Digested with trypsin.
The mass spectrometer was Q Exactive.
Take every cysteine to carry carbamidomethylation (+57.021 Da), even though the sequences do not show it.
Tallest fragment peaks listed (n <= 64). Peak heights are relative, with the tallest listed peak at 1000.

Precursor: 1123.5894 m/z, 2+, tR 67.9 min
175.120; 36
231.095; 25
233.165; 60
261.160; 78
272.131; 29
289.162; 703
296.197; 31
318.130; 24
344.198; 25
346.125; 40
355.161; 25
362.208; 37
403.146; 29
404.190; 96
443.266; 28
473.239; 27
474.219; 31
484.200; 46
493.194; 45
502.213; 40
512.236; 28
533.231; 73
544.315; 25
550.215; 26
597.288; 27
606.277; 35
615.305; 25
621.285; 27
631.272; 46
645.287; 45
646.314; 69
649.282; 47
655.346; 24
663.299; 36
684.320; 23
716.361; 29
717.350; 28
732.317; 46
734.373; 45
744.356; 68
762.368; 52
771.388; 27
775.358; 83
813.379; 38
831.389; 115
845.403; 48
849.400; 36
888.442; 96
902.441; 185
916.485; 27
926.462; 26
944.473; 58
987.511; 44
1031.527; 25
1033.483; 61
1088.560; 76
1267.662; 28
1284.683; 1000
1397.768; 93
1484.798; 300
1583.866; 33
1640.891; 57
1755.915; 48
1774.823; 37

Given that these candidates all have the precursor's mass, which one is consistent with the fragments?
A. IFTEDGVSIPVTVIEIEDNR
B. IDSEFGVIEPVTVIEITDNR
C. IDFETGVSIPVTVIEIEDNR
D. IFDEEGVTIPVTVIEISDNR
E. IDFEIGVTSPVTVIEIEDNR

Selected: A, IFTEDGVSIPVTVIEIEDNR. Looking at matched b and y ions, we get 21 for A, 4 for B, 18 for C, 5 for D and 10 for E.

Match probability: 0.90
Peaks accounted for:
175.12 y1
231.10 int(TE)
233.17 a2
261.16 b2
289.16 y2
344.20 b3-18
346.13 int(TED)
362.21 b3
403.15 int(TEDG)
404.19 y3
473.24 b4-18
493.19 int(FTED)
533.23 y4
606.28 b5
645.29 b6-18
646.31 y5
663.30 b6
734.37 a7
744.36 b7-18
762.37 b7
775.36 y6
831.39 b8-18
849.40 b8
888.44 y7
944.47 b9-18
987.51 y8
1088.56 y9
1267.66 y11-17
1284.68 y11
1397.77 y12
1484.80 y13
1583.87 y14
1640.89 y15
1755.92 y16